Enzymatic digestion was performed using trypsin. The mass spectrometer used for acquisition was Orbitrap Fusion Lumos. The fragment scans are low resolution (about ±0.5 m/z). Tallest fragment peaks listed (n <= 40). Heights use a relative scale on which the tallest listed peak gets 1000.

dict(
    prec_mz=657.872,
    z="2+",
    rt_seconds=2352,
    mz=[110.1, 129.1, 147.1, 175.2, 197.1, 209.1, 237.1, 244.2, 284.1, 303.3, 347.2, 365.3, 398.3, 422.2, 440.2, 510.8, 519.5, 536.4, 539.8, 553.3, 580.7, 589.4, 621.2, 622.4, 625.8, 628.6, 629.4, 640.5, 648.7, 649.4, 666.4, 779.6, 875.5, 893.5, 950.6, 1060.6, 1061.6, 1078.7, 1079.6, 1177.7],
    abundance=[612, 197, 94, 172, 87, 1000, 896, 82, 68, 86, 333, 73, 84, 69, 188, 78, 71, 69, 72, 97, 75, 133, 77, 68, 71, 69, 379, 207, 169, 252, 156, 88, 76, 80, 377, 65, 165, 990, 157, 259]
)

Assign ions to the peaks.
175.2 [y1+] | 303.3 [y2+] | 440.2 [y3+] | 553.3 [y4+] | 666.4 [y5+] | 779.6 [y6+] | 893.5 [y7+] | 950.6 [y8+] | 1078.7 [y9+] | 539.8 [y9++] | 1177.7 [y10+] | 589.4 [y10++] | 237.1 [b2+] | 365.3 [b3+] | 875.5 [b8+] | 1060.6 [y9-H2O+] | 1061.6 [y9-NH3+] | 347.2 [b3-H2O+] | 209.1 [a2+] | 648.7 [p-H2O++] | 1079.6 [y9+ iso1]

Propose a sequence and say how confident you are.
1. HVQGNILLHQR (99%)